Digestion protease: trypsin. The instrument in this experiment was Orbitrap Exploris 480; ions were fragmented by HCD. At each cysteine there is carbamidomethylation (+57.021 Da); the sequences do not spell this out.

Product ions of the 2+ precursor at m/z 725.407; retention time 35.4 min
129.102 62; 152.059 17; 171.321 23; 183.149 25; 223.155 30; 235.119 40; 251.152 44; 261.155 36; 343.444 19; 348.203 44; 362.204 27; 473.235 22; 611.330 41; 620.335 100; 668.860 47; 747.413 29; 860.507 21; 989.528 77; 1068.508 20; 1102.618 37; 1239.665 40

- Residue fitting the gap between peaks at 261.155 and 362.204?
  Spacing 101.049 -> threonine (T), residue mass 101.048.

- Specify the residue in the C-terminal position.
  Lysine [K].

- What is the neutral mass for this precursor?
  1448.799 Da, which is the difference m/z − 1.00728 multiplied by 2.

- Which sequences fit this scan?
  LPHLTNAIVETNK, 99%

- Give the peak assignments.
  620.34 (y11++), 989.53 (y9), 129.10 (y1-H2O), 668.86 (y12++), 348.20 (b3), 251.15 (HL internal), 611.33 (y11-H2O++), 235.12 (PH internal), 1239.67 (y11), 1102.62 (y10), 261.16 (y2), 223.16 (HL-CO internal), 747.41 (b7), 362.20 (y3), 183.15 (a2), 473.24 (y4-H2O), 860.51 (b8)